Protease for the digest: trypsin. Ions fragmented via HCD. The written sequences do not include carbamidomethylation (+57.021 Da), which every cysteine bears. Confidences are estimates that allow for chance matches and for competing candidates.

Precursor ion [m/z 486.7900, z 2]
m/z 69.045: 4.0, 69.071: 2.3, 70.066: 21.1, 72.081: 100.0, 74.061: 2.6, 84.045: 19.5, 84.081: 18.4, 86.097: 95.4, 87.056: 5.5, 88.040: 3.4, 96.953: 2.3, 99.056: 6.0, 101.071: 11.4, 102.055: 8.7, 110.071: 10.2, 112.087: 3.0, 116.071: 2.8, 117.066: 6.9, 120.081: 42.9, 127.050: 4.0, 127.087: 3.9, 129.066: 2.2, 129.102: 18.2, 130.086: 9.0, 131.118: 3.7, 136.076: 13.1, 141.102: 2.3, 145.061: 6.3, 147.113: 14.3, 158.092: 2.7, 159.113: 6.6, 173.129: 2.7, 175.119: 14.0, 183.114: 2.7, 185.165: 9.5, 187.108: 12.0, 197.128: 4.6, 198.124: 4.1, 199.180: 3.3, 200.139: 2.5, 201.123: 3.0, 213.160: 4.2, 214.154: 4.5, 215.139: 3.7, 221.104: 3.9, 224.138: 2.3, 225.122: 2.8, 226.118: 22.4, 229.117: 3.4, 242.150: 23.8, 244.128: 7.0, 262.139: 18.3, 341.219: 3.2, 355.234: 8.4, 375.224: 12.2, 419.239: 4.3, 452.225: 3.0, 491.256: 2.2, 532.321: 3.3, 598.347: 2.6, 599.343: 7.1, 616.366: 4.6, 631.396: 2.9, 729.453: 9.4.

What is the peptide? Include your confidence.
GSVLQILDK
ID confidence: 99%

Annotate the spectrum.
y1	147.113
y2	262.139
y3	375.224
y5	616.366
y6	729.453
b2	145.061
b3	244.128
y1-H2O	129.102
y1-NH3	130.086
y5-NH3	599.343
b2-H2O	127.050
b3-H2O	226.118
a2	117.066
internal-SV-CO	159.113
internal-VL-CO	185.165
internal-SV	187.108
internal-LD-CO	201.123
internal-VL	213.160
internal-LQ-CO	214.154
internal-LD	229.117
internal-LQ	242.150
internal-VLQ	341.219
internal-LQI	355.234
immonium V	72.081
immonium Q-NH3	84.045
immonium K-NH3	84.081
immonium L/I	86.097
immonium D	88.040
immonium Q	101.071

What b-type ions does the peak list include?
b2 and b3.

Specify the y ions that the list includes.
y1, y2, y3, y5 and y6.